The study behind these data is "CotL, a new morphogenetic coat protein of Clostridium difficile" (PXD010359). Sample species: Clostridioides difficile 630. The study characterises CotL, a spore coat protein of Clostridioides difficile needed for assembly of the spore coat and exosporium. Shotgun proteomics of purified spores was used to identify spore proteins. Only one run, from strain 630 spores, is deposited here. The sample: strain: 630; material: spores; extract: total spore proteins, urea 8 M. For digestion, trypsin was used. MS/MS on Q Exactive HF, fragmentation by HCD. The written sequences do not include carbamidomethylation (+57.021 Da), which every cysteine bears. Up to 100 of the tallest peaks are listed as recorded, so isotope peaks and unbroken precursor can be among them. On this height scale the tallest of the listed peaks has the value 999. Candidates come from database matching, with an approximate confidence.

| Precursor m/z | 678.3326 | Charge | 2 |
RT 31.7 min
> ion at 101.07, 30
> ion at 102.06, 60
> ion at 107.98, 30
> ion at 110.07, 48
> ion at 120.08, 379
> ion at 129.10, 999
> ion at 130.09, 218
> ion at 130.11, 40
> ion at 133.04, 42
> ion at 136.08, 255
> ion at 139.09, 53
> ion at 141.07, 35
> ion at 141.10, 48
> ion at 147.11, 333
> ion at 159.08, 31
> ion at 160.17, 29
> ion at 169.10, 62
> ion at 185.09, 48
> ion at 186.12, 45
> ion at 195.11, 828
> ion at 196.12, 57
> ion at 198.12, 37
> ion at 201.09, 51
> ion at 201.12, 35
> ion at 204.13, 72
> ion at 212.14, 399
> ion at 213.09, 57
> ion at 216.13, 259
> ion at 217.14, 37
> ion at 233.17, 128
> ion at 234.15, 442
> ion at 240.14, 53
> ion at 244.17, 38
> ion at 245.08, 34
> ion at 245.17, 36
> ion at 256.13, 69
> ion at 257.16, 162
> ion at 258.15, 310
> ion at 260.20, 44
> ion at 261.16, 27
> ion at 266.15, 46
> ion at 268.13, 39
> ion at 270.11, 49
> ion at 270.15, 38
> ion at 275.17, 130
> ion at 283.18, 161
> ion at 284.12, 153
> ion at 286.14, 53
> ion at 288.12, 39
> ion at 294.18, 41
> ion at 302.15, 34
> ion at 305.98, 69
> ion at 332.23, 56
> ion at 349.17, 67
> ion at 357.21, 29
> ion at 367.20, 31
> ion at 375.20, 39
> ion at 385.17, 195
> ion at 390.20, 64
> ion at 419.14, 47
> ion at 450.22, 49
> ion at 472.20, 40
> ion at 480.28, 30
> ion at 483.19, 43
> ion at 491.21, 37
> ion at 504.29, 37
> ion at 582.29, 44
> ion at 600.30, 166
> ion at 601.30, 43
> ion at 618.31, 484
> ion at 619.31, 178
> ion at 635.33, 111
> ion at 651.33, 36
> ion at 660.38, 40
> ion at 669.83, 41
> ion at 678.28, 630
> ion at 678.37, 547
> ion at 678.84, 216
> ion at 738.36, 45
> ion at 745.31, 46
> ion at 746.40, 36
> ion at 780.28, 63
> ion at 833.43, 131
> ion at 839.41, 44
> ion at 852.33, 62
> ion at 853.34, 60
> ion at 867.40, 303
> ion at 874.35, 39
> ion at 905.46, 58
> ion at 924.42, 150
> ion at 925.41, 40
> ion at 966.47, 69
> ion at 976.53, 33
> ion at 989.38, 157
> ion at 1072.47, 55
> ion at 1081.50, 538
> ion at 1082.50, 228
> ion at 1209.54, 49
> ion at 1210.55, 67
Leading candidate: RISYMSEVDQK [0.99]
Mods: none
Chemical formula: C57H94N16O20S
Precursor error: -3.3 ppm
Cleavages seen: 6 of 10
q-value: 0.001
Protein: Proline iminopeptidase (pip, Q184M8)
Residues: 144-154
Precursor neutral mass: 1354.651 Da
Order not fixed by the main ion series: R1-M5
Annotation: 101.07 imm(Q), 102.06 imm(E), 129.10 y1-H2O, 130.09 y1-NH3, 130.11 y1-H2O M+1, 136.08 imm(Y), 147.11 y1, 257.16 y2-H2O, 258.15 y2-NH3, 275.17 y2, 390.20 y3, 472.20 internal EVDQ, 600.30 y5-H2O, 618.31 y5, 619.31 y5 M+1, 651.33 b5, 738.36 b6, 839.41 a7, 867.40 b7, 966.47 b8, 1081.50 b9, 1082.50 b9 M+1, 1209.54 b10, 1210.55 b10 M+1